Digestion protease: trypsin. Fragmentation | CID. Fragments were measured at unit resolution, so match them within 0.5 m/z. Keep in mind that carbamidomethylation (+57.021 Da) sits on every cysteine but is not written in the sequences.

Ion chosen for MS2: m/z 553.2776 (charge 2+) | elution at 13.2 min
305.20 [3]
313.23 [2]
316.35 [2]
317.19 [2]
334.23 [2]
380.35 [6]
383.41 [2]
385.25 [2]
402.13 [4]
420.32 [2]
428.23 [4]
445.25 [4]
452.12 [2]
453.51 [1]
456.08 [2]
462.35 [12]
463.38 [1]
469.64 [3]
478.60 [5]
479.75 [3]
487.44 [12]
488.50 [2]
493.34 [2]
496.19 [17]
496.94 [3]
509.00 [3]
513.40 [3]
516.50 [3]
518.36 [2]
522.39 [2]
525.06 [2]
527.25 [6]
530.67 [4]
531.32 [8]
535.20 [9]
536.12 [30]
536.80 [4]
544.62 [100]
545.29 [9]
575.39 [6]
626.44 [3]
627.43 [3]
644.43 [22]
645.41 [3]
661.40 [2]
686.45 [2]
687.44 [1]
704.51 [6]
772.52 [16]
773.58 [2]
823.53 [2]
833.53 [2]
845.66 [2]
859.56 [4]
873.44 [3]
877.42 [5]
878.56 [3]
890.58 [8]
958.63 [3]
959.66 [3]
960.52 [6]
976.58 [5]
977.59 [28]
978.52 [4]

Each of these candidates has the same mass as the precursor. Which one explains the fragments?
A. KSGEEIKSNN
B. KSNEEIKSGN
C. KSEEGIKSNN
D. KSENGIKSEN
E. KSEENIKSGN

Option A.

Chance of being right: 0.99
Fragment annotation:
334.23  y(3)+
462.35  y(4)+
463.38  y(4)+ isotope
487.44  b(9)++
513.40  b(5)-H2O+
531.32  b(5)+
544.62  precursor-H2O++
575.39  y(5)+
626.44  b(6)-H2O+
644.43  b(6)+
645.41  b(6)+ isotope
704.51  y(6)+
772.52  b(7)+
773.58  b(7)+ isotope
859.56  b(8)+
873.44  y(8)-NH3+
890.58  y(8)+
960.52  y(9)-NH3+
977.59  y(9)+
978.52  y(9)+ isotope